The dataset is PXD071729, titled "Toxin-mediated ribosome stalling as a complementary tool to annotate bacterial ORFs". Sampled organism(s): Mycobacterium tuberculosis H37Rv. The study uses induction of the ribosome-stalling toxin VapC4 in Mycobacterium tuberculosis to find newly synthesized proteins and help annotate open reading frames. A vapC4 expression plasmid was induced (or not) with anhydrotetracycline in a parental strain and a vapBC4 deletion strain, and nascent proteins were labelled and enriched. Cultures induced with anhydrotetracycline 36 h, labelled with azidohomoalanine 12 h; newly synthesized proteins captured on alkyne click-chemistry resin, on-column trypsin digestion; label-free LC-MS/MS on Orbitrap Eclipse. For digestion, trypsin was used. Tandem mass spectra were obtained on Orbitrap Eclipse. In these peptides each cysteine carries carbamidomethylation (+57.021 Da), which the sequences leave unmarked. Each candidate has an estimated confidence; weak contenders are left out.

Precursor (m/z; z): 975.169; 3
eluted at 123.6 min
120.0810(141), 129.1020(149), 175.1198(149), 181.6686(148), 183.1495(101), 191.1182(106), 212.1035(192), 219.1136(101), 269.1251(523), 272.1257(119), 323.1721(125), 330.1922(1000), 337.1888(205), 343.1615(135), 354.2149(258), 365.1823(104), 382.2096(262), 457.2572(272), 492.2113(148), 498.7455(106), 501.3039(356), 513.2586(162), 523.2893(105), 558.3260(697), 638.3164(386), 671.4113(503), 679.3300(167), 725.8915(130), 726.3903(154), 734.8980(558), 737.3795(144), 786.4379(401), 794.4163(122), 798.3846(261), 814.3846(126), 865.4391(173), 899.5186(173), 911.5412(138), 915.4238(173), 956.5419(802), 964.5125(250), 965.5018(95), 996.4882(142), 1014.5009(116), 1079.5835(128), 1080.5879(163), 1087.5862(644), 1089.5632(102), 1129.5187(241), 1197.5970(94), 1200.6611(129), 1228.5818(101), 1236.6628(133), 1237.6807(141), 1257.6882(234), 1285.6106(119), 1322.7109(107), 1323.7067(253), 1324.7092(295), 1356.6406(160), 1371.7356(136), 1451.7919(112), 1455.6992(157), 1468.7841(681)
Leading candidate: FAADSPPQTVDVGAVPNGLMGLDIGPGSIK
Confidence: confident, 99%
Cleavages seen: 20 of 29
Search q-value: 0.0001
Species: Mycobacterium tuberculosis
Observed mass: 2922.485 Da
Stretches of unproven order: F1-A2, A3-S5, P6-Q8, P26-K30
Ions assigned:
956.54,y(10)
558.33,y(6)
1468.78,y(15)
1087.59,y(11)
734.90,y(15)++
269.13,internal PNG
671.41,y(7)
786.44,y(8)
638.32,internal PPQTVD
501.30,y(5)
382.21,internal AVPN
1129.52,b(11)
1257.69,y(13)
212.10,internal PN
915.42,b(9)
899.52,y(9)
1356.64,b(14)
726.39,y(15)-NH3++
129.10,y(1)-H2O
492.21,b(5)
996.49,b(10)-H2O
120.08,imm F
1371.74,y(14)
343.16,internal DVGA
725.89,y(15)-H2O++
1200.66,y(12)
814.38,b(8)
323.17,internal PPQ
1285.61,b(13)
272.13,internal DVG
1014.50,b(10)
191.12,a(2)
523.29,internal PPQTV
219.11,b(2)
1228.58,b(12)